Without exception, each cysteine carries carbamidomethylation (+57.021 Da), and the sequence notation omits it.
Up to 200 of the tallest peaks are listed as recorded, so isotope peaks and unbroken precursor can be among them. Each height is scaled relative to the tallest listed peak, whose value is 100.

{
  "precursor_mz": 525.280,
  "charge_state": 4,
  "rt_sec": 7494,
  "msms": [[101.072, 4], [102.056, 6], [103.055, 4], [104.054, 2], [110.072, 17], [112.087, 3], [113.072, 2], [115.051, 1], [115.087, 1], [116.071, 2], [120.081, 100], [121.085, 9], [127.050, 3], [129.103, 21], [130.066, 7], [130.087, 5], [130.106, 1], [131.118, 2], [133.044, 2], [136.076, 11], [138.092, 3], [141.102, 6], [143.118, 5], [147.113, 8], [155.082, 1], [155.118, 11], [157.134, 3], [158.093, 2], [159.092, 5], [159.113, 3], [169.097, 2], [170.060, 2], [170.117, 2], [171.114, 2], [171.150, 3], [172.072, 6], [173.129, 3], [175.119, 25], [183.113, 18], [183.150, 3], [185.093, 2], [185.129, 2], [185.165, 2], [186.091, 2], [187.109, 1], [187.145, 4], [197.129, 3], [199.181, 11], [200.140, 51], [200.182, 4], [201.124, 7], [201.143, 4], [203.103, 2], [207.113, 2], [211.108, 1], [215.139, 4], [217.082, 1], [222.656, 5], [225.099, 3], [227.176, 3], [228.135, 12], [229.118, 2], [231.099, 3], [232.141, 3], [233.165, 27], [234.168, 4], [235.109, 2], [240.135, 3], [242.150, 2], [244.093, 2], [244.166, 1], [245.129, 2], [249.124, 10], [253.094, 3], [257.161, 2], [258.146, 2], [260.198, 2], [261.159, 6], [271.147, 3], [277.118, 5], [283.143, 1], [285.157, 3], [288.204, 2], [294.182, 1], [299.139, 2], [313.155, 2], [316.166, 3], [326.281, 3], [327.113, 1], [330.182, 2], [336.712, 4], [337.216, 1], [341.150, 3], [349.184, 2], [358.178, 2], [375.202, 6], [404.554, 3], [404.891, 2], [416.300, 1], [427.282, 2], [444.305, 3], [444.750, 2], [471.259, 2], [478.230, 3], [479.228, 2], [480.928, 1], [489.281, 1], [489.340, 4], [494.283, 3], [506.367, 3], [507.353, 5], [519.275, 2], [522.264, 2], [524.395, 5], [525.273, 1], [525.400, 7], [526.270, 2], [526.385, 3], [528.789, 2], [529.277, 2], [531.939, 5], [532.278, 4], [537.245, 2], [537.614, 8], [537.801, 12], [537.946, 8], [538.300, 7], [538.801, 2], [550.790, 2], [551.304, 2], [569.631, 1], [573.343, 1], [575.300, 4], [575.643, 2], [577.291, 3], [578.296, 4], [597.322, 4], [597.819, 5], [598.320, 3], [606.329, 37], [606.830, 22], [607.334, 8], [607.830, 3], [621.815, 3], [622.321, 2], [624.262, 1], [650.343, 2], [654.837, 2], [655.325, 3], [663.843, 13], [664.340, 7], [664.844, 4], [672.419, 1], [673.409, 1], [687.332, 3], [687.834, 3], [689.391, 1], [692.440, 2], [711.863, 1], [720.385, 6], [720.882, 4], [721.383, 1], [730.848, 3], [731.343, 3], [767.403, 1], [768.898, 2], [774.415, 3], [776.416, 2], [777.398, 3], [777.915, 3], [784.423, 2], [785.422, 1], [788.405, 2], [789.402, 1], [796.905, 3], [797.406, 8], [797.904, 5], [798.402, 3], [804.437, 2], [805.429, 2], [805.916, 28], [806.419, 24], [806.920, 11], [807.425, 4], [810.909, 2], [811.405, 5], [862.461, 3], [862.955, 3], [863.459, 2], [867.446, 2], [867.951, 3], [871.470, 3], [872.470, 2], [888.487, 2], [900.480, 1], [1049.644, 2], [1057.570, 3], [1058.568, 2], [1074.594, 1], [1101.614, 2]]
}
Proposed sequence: NLFIGNLDHSVSEVELRR
Certainty: 99%
Modified residues: none | Calculated mass: 2097.0967 Da | Cleavages seen: 13 of 17 | Taxon: Homo sapiens | Order not shown by the fragments: N1-L2, G5-N6, S12-E13, L16-R17
Peaks accounted for: 102.056 is immonium E, 110.072 is immonium H, 112.087 is immonium R-NH3, 120.081 is immonium F, 121.085 is immonium F isotope, 143.118 is internal IG-CO, 158.093 is y1-NH3+, 159.113 is internal SV-CO, 169.097 is internal SV-H2O, 171.114 is internal IG, 172.072 is internal GN, 175.119 is y1+, 187.109 is internal SV, 200.140 is a2+, 201.124 is internal LD-CO, 201.143 is a2+ isotope, 211.108 is b2-NH3+, 217.082 is internal SE, 222.656 is y3++, 225.099 is internal HS, 228.135 is b2+, 229.118 is internal LD, 233.165 is internal LF-CO, 234.168 is internal LF-CO isotope, 253.094 is internal DH, 261.159 is internal LF, 285.157 is internal IGN, 336.712 is y5++, 337.216 is y5++ isotope, 358.178 is b3-NH3+, 375.202 is b3+, 404.554 is y10+++, 404.891 is y10+++ isotope, 427.282 is y3-NH3+, 444.305 is y3+, 444.750 is y7++, 471.259 is b4-NH3+, 494.283 is y8++, 537.614 is y14+++, 537.801 is y9++, 537.946 is y14+++ isotope, 538.300 is y9++ isotope, 538.801 is y9++ 2nd isotope, 573.343 is y4+, 597.322 is y10-H2O++, 597.819 is y10-NH3++, 598.320 is y10-NH3++ isotope, 606.329 is y10++, 606.830 is y10++ isotope, 607.334 is y10++ 2nd isotope, 607.830 is y10++ 3rd isotope, 654.837 is y11-H2O++, 655.325 is y11-NH3++, 663.843 is y11++, 664.340 is y11++ isotope, 664.844 is y11++ 2nd isotope, 672.419 is y5+, 720.385 is y12++, 720.882 is y12++ isotope, 721.383 is y12++ 2nd isotope, 768.898 is y13-NH3++, 796.905 is y14-H2O++, 797.406 is y14-NH3++, 797.904 is y14-NH3++ isotope, 798.402 is y14-NH3++ 2nd isotope, 805.916 is y14++, 806.419 is y14++ isotope, 806.920 is y14++ 2nd isotope, 807.425 is y14++ 3rd isotope, 862.461 is y15++, 862.955 is y15++ isotope, 863.459 is y15++ 2nd isotope, 871.470 is y7-NH3+, 872.470 is y7-NH3+ isotope, 888.487 is y7+, 1057.570 is y9-NH3+, 1058.568 is y9-NH3+ isotope, 1074.594 is y9+

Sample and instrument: The sample comes from Homo sapiens. The sample: material: peripheral blood mononuclear cells; treatment: untreated control; extract: nuclear proteins; method: Q Exactive LC-MS/MS. Proteolysis was carried out with trypsin. Which fragmentation method? HCD.